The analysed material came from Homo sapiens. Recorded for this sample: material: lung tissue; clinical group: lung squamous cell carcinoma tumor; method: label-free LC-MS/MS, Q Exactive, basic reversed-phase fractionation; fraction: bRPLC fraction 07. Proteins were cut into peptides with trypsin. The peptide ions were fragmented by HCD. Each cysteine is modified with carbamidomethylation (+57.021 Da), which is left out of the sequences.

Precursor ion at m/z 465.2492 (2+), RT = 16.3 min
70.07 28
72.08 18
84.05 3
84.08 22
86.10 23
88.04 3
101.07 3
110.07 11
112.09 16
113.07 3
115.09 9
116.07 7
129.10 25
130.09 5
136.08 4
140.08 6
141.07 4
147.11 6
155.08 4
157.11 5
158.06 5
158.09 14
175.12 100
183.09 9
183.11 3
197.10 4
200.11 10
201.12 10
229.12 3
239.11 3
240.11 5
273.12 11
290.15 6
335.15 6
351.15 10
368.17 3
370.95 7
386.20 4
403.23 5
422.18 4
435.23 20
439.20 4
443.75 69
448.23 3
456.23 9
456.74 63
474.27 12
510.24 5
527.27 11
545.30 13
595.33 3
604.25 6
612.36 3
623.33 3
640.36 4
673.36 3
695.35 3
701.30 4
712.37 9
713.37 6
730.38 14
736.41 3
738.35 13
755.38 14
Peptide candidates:
  [Carbamyl]-RGQAALDR | 99%
PTMs: carbamylation on the N-terminus
Calculated monoisotopic mass: 928.4839 Da
Backbone bonds with an ion: 7 of 7
Protein match: Large ribosomal subunit protein uL13 (RPL13A, P40429)
Organism: Homo sapiens
Precursor neutral mass: 928.484 Da
Order not shown by the fragments: none
Marked peaks: 175.12 y1, 456.74 precursor-NH3^2+, 86.10 Imm-L/I, 112.09 Imm-R-NH3, 730.38 y7, 158.09 y1-NH3, 755.38 b7, 545.30 y5, 738.35 b7-NH3, 474.27 y4, 273.12 y2-NH3, 527.27 b5, 201.12 int. LD-CO, 200.11 b1, 712.37 y7-H2O, 456.23 b4, 290.15 y2, 157.11 y1-H2O, 403.23 y3, 510.24 b5-NH3, 240.11 b2-NH3, 640.36 b6, 439.20 b4-NH3, 386.20 y3-NH3, 101.07 Imm-Q, 229.12 int. LD, 623.33 b6-NH3, 368.17 b3-NH3, 88.04 Imm-D, 673.36 y6, 84.05 Imm-Q-NH3